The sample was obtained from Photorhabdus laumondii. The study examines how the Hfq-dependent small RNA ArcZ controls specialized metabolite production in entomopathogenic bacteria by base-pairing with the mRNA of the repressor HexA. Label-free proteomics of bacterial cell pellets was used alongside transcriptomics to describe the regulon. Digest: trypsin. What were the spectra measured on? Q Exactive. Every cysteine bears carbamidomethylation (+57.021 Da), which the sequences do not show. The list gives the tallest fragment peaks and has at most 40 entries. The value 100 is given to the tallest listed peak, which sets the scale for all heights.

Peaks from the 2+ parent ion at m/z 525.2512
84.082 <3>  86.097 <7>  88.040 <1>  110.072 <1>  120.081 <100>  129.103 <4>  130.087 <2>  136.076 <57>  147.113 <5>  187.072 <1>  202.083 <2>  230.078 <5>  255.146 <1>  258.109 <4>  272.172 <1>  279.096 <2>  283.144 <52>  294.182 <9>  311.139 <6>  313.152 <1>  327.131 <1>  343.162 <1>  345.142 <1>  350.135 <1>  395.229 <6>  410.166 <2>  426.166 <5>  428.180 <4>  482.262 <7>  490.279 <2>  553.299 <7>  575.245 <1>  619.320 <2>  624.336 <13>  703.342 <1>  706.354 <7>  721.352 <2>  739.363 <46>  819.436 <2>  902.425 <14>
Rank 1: FYDAASTFK - secure
Mods: none | Elemental formula: C50H68N10O15 | Monoisotopic mass: 1048.4866 Da | Precursor mass error: +1.2 ppm | Explained intensity: 89% | Cleavages seen: 8 of 8 | Residues the ladder does not order: none
Annotated peaks: 84.082 immonium K-NH3; 88.040 immonium D; 120.081 immonium F; 129.103 y1-H2O; 130.087 y1-NH3; 136.076 immonium Y; 147.113 y1; 187.072 int(DA); 258.109 int(DAA); 279.096 int(YD); 283.144 a2; 294.182 y2; 311.139 b2; 345.142 int(DAAS); 350.135 int(YDA); 395.229 y3; 426.166 b3; 482.262 y4; 553.299 y5; 624.336 y6; 721.352 y7-H2O; 739.363 y7; 902.425 y8
Another precursor seems to contribute: NDISEFAPR (2+), giving 230.078 b2; 272.172 y2; 343.162 b3; 490.279 y4; 619.320 y5; 706.354 y6; 819.436 y7